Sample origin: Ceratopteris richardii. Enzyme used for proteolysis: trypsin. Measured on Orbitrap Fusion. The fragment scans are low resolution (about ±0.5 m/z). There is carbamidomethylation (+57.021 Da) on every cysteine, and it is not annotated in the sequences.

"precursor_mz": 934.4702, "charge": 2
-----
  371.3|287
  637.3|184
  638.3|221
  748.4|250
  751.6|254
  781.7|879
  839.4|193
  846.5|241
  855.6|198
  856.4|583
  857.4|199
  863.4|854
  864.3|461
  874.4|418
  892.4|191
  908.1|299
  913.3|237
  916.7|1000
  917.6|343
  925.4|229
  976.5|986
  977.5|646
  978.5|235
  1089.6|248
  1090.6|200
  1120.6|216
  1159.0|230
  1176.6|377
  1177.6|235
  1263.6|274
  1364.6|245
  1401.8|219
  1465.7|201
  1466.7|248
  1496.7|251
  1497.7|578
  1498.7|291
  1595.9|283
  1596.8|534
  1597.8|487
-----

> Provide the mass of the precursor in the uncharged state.
The expression (m/z − 1.00728) × 2 evaluates to 1866.926 Da.

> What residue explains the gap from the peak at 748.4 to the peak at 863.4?
With a residue mass of 115.0, aspartate (D) matches the gap of 115.0.

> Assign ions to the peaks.
748.4 y7, 863.4 y8 +D, 976.5 y9 +L, 1089.6 y10 +I, 1176.6 y11 +S, 1263.6 y12 +S, 1364.6 y13 +T, 1465.7 y14 +T, 1596.8 y15 +M, 855.6 y16++ +L, 892.4 b9, 1120.6 b11 +LD, 874.4 b9-H2O, 846.5 y16-H2O++ or y8-NH3, 925.4 prec-H2O++, 864.3 y8 13C, 977.5 y9 13C, 1090.6 y10 13C, 1177.6 y11 13C, 1597.8 y15 13C

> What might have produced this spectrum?
SALMTTSSILDNTGESIK, confident, 99%

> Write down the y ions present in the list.
y7, y8, y9, y10, y11, y12, y13, y14, y15 and y16.